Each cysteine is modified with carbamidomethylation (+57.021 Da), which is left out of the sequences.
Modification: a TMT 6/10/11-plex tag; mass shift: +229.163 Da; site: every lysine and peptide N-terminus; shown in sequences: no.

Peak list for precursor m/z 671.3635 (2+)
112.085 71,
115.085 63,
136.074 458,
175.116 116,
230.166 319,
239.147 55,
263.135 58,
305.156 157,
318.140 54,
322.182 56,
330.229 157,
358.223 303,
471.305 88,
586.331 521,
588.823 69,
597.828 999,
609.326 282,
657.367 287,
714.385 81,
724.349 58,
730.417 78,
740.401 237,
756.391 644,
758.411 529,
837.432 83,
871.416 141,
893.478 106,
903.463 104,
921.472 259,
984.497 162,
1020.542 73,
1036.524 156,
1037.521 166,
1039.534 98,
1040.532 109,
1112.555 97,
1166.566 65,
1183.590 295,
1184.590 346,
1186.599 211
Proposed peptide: QIDATYVRF
Match probability: 99%
Competing matches: none close
Calculated mass: 1340.7291 Da
Explained intensity: 59%
Cleavages seen: 8 of 8
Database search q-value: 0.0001
Measured neutral mass: 1340.712 Da
Order not shown by the fragments: none
Labelled peaks:
  322.182 y2
  756.391 y6
  871.416 y7
  984.497 y8
  358.223 b1
  471.305 b2
  586.331 b3
  657.367 b4
  758.411 b5
  921.472 b6
  1020.542 b7
  588.823 b8++
  305.156 y2-NH3
  740.401 b5-H2O
  903.463 b6-H2O
  330.229 a1
  730.417 a5
  893.478 a6
  263.135 internal YV
  112.085 immonium R-NH3
  136.074 immonium Y
  230.166 tag ion

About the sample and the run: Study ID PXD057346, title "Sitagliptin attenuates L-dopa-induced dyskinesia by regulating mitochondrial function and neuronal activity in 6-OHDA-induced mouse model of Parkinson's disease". Organism: Mus musculus. Recorded for this sample: run type: fraction series; material: striatum; mixed conditions: vehicle + L-dopa and sitagliptin + L-dopa; fraction: fraction 01. Cleavage enzyme: trypsin. Fragment spectra were generated by HCD and measured on Orbitrap Exploris 240.